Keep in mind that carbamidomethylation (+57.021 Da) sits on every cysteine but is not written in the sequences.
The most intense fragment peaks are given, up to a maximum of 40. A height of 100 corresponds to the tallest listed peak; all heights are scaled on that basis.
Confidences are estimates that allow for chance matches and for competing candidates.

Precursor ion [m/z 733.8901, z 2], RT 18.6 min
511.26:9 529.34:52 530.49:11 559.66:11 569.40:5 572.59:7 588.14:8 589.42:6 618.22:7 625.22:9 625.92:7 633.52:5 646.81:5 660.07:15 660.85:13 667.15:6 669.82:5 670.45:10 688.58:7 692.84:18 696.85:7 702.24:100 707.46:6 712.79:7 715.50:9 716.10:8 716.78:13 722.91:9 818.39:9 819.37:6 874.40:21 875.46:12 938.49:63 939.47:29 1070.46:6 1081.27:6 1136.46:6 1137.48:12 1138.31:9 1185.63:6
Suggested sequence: IKDYM(+15.99)RDPTLAK (prob. 90%)
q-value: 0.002
From protein: Stress-induced protein sti1, putative (Tb05.26K5.210, Q57ZX0)
Annotation:
y5-H2O+ 511.26
y5+ 529.34
y5+ isotope 530.49
b5+ 667.15
b7+ 938.49
b7+ isotope 939.47
b9+ 1136.46

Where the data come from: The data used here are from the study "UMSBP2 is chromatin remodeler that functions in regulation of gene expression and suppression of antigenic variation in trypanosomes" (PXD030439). In terms of species, the sample is from Trypanosoma brucei. Sample details: material: cell lysate; treatment: affinity pull-down with TbUMSBP2 bait; extract: high-salt eluate, SDS-PAGE gel band, tryptic digest. The enzyme used for digestion was trypsin. Spectra from LTQ Orbitrap, fragmentation method CID. Expect fragment mass errors of up to 0.5 m/z.